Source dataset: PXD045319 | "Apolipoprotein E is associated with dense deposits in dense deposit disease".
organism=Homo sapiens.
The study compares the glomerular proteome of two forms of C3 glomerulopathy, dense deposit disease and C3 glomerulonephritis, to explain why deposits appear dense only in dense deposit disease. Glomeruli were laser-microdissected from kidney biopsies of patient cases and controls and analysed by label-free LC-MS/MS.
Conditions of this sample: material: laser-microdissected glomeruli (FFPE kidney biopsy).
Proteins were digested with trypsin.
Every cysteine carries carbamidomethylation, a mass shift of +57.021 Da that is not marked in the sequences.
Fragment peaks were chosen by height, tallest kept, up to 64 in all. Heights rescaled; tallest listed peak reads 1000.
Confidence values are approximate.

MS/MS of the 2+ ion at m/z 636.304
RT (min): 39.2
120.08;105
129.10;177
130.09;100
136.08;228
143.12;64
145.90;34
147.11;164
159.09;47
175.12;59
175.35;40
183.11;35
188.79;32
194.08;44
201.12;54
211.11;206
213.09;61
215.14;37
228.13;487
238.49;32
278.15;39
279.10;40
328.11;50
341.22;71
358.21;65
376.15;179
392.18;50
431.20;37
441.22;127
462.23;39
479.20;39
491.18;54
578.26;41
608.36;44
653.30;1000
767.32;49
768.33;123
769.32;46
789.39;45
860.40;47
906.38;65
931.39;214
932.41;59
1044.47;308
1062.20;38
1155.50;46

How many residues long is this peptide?
It has 10 residues.

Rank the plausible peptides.
VQLYDPDYMK [confident, 99%]

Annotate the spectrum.
mz,ion
653.30,y5
228.13,b2
1044.47,y8
136.08,immonium Y
931.39,y7
211.11,b2-NH3
376.15,y6-NH3++
129.10,y1-H2O
147.11,y1
441.22,y3
768.33,y6
130.09,y1-NH3
341.22,b3
213.09,int(DP)
491.18,int(YDPD)
392.18,int(LYD)
328.11,int(DPD)
1155.50,y9-NH3
578.26,y9-NH3++
278.15,y2

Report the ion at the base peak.
The identity of the m/z 653.30 peak is y5: the last 5 residues (PDYMK), charge 1+.

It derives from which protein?
Cytochrome P450 4A11 (CYP4A11, Q02928), residues 97 to 106; number of other genes with the same peptide: 1.